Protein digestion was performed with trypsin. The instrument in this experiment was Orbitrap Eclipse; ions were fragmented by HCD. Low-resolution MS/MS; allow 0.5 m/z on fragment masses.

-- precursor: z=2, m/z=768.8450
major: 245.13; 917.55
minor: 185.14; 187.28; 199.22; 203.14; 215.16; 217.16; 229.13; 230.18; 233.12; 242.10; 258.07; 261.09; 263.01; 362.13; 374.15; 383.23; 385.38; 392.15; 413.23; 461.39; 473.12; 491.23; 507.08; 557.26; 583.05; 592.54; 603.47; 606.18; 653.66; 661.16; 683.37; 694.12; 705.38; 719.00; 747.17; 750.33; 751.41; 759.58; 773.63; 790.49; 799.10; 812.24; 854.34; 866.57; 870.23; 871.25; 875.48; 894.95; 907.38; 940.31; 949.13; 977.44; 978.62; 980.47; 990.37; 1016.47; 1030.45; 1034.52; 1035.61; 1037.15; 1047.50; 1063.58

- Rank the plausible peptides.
  - DEFDIPDLTDNSR | 0.99

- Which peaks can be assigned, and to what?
  491.23 -> y4, 705.38 -> y6, 917.55 -> y8, 1030.45 -> y9, 245.13 -> b2, 392.15 -> b3, 374.15 -> b3-18, 217.16 -> a2, 507.08 -> b4 or y9-18^2